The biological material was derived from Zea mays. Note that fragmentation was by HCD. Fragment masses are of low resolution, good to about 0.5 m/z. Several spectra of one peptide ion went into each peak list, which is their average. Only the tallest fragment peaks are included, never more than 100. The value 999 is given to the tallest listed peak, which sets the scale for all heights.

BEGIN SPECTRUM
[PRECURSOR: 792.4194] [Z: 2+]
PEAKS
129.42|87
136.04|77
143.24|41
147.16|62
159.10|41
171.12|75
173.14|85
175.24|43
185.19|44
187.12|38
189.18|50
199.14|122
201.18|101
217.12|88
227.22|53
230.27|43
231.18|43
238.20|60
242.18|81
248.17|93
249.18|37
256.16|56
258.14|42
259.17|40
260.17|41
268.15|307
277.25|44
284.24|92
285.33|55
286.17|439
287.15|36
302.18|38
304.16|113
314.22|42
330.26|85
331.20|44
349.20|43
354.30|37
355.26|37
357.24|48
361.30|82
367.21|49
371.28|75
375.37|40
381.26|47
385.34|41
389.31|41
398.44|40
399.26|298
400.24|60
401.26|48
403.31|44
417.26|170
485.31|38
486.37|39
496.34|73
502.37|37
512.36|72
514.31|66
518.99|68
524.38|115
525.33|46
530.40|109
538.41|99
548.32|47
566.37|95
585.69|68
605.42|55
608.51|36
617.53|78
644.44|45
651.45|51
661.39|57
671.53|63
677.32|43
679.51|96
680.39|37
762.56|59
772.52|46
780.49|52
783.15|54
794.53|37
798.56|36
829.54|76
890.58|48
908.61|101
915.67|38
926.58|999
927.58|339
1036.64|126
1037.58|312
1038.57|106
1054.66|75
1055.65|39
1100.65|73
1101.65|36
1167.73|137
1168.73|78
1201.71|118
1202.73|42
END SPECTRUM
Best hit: DTSLLQPGTFYLTK
How sure: 99%
Runners-up: nothing close
Mods: none
Formula: C73H114N16O23
Explained intensity: 53%
Peak annotations: y1+ at 147.16, a2+ at 189.18, b2-H2O+ at 199.14, b2+ at 217.12, y2-H2O+ at 230.27, y2-NH3+ at 231.18, y2+ at 248.17, b3-H2O+ at 286.17, b3+ at 304.16, y3+ at 361.30, a4+ at 389.31, b4-H2O+ at 399.26, b4+ at 417.26, a5+ at 502.37, b5-H2O+ at 512.36, y4+ at 524.38, y4+ isotope at 525.33, b5+ at 530.40, y5+ at 671.53, y6+ at 772.52, b8-H2O+ at 794.53, y7+ at 829.54, y8-H2O+ at 908.61, y8+ at 926.58, y8+ isotope at 927.58, y9-H2O+ at 1036.64, y9-NH3+ at 1037.58, y9-NH3+ isotope at 1038.57, y9+ at 1054.66, y9+ isotope at 1055.65, y10+ at 1167.73, y10+ isotope at 1168.73